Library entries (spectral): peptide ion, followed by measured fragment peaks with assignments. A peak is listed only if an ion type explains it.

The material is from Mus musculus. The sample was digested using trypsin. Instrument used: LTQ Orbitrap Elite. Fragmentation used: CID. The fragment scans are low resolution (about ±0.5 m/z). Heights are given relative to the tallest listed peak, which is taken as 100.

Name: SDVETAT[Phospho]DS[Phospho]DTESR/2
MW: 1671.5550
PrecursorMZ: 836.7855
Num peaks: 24
431.08 4 b4
492.23 2 y4
532.16 2 b5
585.16 4 b6-H2O
603.24 5 b6
735.66 6 y12^2
774.12 8 y6
775.24 2 y6 isotope
787.90 100 precursor-H3PO4^2
791.24 3 y7-H3PO4
792.20 2 y7-H3PO4 isotope
801.20 2 b8-H3PO4
889.24 3 y7
899.20 3 b8
972.25 5 y8-H3PO4
973.31 2 y8-H3PO4 isotope
1043.27 3 y9-H3PO4
1070.16 13 y8
1071.24 3 y8 isotope
1141.33 4 y9
1142.26 2 y9 isotope
1144.48 3 y10-H3PO4
1242.33 8 y10
1243.41 3 y10 isotope
How sure: near certain, 98%